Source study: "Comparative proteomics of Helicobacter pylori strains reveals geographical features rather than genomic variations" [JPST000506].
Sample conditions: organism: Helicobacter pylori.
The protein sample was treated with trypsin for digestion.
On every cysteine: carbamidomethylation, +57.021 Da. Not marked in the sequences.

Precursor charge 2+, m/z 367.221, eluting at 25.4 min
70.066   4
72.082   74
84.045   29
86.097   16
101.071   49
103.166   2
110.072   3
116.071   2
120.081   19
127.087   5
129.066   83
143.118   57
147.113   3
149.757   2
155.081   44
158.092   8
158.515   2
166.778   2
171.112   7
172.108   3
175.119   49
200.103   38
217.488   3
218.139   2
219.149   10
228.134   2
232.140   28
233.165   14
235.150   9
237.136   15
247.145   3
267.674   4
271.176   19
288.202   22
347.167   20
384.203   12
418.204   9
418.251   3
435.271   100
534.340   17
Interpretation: AGAVFIR (almost certain)
Calculated monoisotopic mass: 732.4283 Da; Intensity explained: 73%; From protein: UDP-3-O-acylglucosamine N-acyltransferase (lpxD, O24991); Location: 53-59; Organism: Helicobacter pylori; Measured neutral mass: 732.427 Da; Residues the ladder does not order: A1-G2
What each peak is:
- 72.082: imm V
- 86.097: imm L/I
- 101.071: a(2)
- 120.081: imm F
- 129.066: b(2)
- 143.118: int AV-CO
- 158.092: y(1)-NH3
- 171.112: int AV
- 172.108: a(3)
- 175.119: y(1)
- 200.103: b(3)
- 219.149: int VF-CO
- 228.134: int GAV
- 247.145: int VF
- 267.674: y(4)^2+
- 271.176: y(2)-NH3
- 288.202: y(2)
- 435.271: y(3)
- 534.340: y(4)